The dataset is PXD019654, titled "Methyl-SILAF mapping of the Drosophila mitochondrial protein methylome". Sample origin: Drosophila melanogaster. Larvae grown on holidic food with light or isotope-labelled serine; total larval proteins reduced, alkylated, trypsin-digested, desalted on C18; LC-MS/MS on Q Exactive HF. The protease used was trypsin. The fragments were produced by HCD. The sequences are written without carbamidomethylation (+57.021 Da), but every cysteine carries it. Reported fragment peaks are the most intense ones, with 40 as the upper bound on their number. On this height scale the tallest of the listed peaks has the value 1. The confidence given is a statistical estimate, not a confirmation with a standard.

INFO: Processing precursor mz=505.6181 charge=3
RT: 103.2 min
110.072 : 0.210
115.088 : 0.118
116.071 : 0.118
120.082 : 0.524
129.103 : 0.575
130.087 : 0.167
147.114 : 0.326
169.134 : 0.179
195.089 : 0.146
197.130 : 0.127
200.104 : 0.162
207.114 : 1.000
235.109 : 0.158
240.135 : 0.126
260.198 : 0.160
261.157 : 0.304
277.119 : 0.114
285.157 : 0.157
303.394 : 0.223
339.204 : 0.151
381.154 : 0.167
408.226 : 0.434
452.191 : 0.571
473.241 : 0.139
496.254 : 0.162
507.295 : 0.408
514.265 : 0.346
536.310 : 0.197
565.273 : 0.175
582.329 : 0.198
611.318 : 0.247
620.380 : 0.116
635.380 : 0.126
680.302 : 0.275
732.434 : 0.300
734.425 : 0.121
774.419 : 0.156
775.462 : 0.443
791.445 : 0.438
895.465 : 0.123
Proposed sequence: AQKADPLGNLVFNK (near certain, 99%)
Mods: none; Monoisotopic mass: 1513.8253 Da; Mass error: +4.7 ppm; Share of listed intensity explained: 47%; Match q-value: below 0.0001
Ions assigned: 147.114 -> y1, 261.157 -> y2, 408.226 -> y3, 507.295 -> y4, 620.380 -> y5, 734.425 -> y6, 791.445 -> y7, 200.104 -> b2, 514.265 -> b5, 611.318 -> b6, 895.465 -> b9, 129.103 -> y1-H2O, 130.087 -> y1-NH3, 774.419 -> y7-NH3, 496.254 -> b5-H2O, 285.157 -> int LGN, 120.082 -> F immonium